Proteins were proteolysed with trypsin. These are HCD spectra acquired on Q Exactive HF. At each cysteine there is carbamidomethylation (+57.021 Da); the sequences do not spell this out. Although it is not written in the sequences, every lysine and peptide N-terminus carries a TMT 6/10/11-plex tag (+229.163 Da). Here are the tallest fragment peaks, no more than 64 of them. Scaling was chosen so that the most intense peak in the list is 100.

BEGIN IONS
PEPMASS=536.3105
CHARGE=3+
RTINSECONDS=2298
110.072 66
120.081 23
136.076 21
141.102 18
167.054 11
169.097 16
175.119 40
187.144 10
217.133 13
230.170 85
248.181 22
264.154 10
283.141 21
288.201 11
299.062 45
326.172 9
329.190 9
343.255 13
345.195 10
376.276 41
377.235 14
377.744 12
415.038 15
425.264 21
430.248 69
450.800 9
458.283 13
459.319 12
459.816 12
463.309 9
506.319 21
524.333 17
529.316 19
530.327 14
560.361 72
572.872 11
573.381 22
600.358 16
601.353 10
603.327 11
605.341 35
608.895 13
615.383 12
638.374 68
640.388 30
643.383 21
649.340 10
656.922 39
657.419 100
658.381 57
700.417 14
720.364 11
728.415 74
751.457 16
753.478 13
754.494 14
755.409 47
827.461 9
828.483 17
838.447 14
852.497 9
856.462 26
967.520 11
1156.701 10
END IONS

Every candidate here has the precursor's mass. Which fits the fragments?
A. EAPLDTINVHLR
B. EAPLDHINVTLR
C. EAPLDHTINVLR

EAPLDTINVHLR, candidate A. Matches among the b and y ions: 12 for A, 7 for B and 7 for C.

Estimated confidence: 0.99
Fragment ions:
230.17: tag ion
430.25: b(2)
638.37: y(5)
110.07: imm. H
755.41: b(5)
175.12: y(1)
640.39: b(4)
856.46: b(6)
506.32: y(4)-H2O
425.26: y(3)
524.33: y(4)
751.46: y(6)
838.45: b(6)-H2O
967.52: y(8)
288.20: y(2)
852.50: y(7)
326.17: int PLD